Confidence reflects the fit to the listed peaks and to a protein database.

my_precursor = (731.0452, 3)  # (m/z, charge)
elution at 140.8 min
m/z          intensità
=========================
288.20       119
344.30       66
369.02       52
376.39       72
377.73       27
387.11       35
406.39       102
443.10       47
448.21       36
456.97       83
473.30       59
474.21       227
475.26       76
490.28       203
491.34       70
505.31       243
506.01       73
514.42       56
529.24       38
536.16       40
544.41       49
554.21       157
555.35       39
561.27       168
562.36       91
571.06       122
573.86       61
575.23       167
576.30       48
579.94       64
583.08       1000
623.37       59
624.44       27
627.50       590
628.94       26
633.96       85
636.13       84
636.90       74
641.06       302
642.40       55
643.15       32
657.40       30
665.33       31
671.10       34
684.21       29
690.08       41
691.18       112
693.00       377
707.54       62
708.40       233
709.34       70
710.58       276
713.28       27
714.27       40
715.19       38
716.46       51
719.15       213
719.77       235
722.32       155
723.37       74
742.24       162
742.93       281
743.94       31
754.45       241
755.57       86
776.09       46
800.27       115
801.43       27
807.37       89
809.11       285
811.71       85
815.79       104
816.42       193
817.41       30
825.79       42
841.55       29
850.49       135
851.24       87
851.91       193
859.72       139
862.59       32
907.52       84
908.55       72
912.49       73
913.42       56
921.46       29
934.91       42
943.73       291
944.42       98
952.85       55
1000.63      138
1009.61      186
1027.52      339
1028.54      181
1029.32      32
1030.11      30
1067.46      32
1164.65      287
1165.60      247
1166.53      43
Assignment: [TMT6plex]-NPLSLGTDPC[Carbamidomethyl]GQFTWLR
Confidence in the match: 99%
Calculated mass: 2190.1095 Da | Share of listed intensity explained: 39% | Bond coverage: 10 of 16 | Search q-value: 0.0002 | Protein: Smpdl3a protein (PAPYR_9755, A0ABQ8U7H0) | Protein's organism: Paratrimastix pyriformis | Neutral mass: 2190.114 Da | Order taken from the database: P2-L5, G6-T7, G11-Q12, L16-R17
Fragment ions:
583.08 y9^2
1027.52 b8
1164.65 y9
809.11 b13^2
1165.60 y9 13C
505.31 b8-H2O^2
754.45 b5
719.77 y12^2
474.21 y3
1028.54 b8 13C
575.23 y4
722.32 y5
859.72 b14^2
850.49 y6 or b14-H2O^2
288.20 y2
755.57 b5 13C
633.96 b10-H2O^2
907.52 y7
475.26 y3 13C
723.37 y5 13C
912.49 b7
344.30 b1
576.30 y4 13C
1067.46 y8

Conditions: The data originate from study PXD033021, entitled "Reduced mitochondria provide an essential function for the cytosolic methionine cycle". In terms of species, the sample is from Paratrimastix pyriformis. Recorded for this sample: material: cells; tmt channels: differential centrifugation subcellular fractions (LOPIT). The digest was prepared with trypsin. Measured on Orbitrap Fusion (CID). Fragment masses are of low resolution, good to about 0.5 m/z.